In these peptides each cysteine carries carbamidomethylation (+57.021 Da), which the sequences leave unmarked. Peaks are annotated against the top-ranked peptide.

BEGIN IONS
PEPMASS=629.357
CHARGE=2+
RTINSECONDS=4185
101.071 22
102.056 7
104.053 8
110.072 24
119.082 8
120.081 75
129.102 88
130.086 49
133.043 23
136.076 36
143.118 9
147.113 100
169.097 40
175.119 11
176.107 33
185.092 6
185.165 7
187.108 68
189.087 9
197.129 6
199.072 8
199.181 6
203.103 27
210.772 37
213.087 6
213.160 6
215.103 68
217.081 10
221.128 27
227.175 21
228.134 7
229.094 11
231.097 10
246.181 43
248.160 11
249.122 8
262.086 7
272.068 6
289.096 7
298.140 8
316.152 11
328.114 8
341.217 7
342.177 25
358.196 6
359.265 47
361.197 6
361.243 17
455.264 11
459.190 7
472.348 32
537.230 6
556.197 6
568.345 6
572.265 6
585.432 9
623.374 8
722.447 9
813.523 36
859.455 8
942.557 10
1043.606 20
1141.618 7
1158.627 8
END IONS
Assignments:
102.056 imm. E
129.102 y1-H2O
130.086 y1-NH3
147.113 y1
185.165 LV-CO internal
187.108 a2
189.087 DT-CO internal
199.072 DT-H2O internal
199.181 LL-CO internal
203.103 TE-CO internal
213.087 TE-H2O internal
213.160 LV internal
215.103 b2
217.081 DT internal
227.175 LL internal
228.134 NL internal
229.094 NN internal
231.097 TE internal
246.181 y2
298.140 b3-H2O
316.152 b3
341.217 NLL internal
342.177 NNL internal
359.265 y3
455.264 NNLL internal
472.348 y4
585.432 y5
813.523 y7
942.557 y8
1043.606 y9
1141.618 y10-NH3
1158.627 y10
Sequence: VDTENNLLLVK
Confidence: 0.99
Other contenders: nothing close
Mods: none
Formula: C55H96N14O19
Theoretical neutral mass: 1256.6976 Da
Cleavages seen: 9 of 10
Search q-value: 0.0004

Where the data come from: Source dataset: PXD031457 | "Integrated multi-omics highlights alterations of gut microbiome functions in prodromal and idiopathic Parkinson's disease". Experimental condition: organism: human gut metagenome; material: feces. Enzymatic digestion was performed using trypsin. The peptides were measured on Q Exactive HF.